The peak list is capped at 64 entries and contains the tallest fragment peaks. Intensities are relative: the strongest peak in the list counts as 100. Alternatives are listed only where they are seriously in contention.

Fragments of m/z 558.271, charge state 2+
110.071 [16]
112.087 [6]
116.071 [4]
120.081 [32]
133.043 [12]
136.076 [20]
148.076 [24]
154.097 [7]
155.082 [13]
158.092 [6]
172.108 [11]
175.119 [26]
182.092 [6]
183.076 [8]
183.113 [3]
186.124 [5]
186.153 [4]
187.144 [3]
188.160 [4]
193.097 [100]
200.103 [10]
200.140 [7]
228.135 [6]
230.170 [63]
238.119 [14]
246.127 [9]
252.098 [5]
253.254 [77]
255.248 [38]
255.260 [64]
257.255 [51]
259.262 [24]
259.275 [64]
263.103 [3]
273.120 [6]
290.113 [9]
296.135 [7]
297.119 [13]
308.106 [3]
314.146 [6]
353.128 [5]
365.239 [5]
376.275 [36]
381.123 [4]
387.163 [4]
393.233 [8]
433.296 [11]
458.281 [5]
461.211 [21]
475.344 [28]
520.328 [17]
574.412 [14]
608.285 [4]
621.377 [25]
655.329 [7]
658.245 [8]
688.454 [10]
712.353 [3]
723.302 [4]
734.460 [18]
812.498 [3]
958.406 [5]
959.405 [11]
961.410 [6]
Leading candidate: [TMT6plex]-YFDGNDR
Confidence: strong
Modifications: a TMT 6/10/11-plex tag on the N-terminus
Calculated mass: 1114.5246 Da
Intensity explained: 20%
Bonds covered: 4 of 6
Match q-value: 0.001
Organism: Mytilus galloprovincialis
Precursor neutral mass: 1114.527 Da
Residues whose order the peaks leave open: F2-D3, N5-D6
Peak assignments:
  112.087 R-NH3 immonium
  120.081 F immonium
  136.076 Y immonium
  158.092 y1-NH3
  175.119 y1
  230.170 whole tag
  273.120 y2-NH3
  365.239 a1
  387.163 y3-NH3
  393.233 b1
  461.211 y4
  655.329 b3
  712.353 b4
  723.302 y6

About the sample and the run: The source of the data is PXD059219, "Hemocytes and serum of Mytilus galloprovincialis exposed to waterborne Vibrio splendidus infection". The sample was sourced from Mytilus galloprovincialis. Conditions of this sample: run type: fraction series; material: hemocytes; tmt mix: 5 control and 5 Vibrio splendidus infected pools; fraction: high pH fraction 3. Protein cleavage by trypsin. Mass spectrometer: LTQ Orbitrap Elite.